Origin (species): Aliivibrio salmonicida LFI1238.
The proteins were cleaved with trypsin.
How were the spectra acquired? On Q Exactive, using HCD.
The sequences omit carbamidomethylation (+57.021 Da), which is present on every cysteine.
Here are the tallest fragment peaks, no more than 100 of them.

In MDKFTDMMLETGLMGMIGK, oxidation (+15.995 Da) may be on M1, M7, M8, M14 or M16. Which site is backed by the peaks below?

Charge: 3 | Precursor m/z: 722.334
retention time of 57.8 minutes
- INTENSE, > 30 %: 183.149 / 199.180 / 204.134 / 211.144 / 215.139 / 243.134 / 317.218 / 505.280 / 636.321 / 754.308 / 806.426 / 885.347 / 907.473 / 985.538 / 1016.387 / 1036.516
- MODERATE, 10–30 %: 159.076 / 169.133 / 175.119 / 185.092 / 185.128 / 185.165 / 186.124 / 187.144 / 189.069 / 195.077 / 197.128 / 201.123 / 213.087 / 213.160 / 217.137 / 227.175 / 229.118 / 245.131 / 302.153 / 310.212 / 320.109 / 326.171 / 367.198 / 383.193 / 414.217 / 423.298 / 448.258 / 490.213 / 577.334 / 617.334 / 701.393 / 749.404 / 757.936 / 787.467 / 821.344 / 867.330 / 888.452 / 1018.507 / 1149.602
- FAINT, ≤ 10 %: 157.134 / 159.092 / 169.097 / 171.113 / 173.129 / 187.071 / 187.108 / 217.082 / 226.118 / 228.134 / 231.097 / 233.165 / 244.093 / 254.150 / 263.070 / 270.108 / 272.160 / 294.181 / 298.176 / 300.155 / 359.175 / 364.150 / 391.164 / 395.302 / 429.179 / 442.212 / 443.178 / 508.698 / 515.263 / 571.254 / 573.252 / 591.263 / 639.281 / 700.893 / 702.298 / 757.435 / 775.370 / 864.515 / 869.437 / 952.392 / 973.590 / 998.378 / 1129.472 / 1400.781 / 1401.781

Modified at M1: M[+15.9949]DKFTDMMLETGLMGMIGK. b(2) at 263.070, b(5) at 639.281 and b(6) at 754.308 will fit M1 but will not fit M7. The ion evidence from b(2) at 263.070, b(6) at 754.308 and b(7) at 885.347 matches a modified M1 and not a modification on M8. On the basis of b(7) at 885.347, y(9) at 907.473 and b(8) at 1016.387, the site that fits is M1, not M14.

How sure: near certain, 99%
Peak assignments:
  204.134 y(2)
  317.218 y(3)
  448.258 y(4)
  505.280 y(5)
  636.321 y(6)
  749.404 y(7)
  806.426 y(8)
  907.473 y(9)
  1036.516 y(10)
  1149.602 y(11)
  263.070 b(2)
  391.164 b(3)
  639.281 b(5)
  754.308 b(6)
  885.347 b(7)
  443.178 b(7)(2+)
  1016.387 b(8)
  508.698 b(8)(2+)
  1129.472 b(9)
  186.124 y(2)-H2O
  187.108 y(2)-NH3
  1018.507 y(10)-H2O
  821.344 b(7)-CH4SO
  867.330 b(7)-H2O
  952.392 b(8)-CH4SO
  998.378 b(8)-H2O
  159.076 internal TG
  171.113 internal GL
  189.069 internal MG
  213.087 internal ET-H2O
  215.139 internal LE-CO
  217.082 internal TD
  217.137 internal ML-CO
  231.097 internal ET
  243.134 internal LE
  245.131 internal ML
  254.150 internal TGL-H2O
  272.160 internal TGL
  302.153 internal GLM
  320.109 internal MGM
  359.175 internal GLMG
  364.150 internal FTD